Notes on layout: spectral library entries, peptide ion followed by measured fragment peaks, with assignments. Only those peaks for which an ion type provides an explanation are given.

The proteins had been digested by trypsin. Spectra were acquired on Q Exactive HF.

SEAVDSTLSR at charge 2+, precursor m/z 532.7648
129.112	9	imm R
158.092	9	y1-NH3+
175.120	37	y1+
189.087	64	a2+
217.082	100	b2+
245.127	8	y2-NH3+
262.150	10	y2+
286.141	7	int. AVD
288.119	27	b3+
563.314	45	y5+
678.341	56	y6+
777.408	29	y7+
848.445	43	y8+
Assignment confidence: secure, 99%

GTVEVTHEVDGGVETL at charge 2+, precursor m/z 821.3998
132.102	66	y1+
215.139	49	y2-H2O+
233.150	100	y2+
240.134	54	b3-H2O+
387.187	22	b4+
706.358	26	b7-H2O+
853.416	87	b8+
952.470	37	b9+
1067.502	24	b10+
1163.523	20	b12-H2O+
1181.540	87	b12+
1280.614	32	b13+
Assignment confidence: secure, 99%

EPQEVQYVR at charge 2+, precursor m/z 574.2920
136.076	100	imm Y
158.093	12	y1-NH3+
175.119	51	y1+
199.109	5	a2+
209.092	19	b2-H2O+
257.161	8	y2-NH3+
274.186	9	y2+
337.150	29	b3-H2O+
437.249	19	y3+
548.282	13	y4-NH3+
565.311	27	y4+
664.377	21	y5+
793.419	15	y6+
904.454	10	y7-NH3+
921.483	9	y7+
Assignment confidence: secure, 99%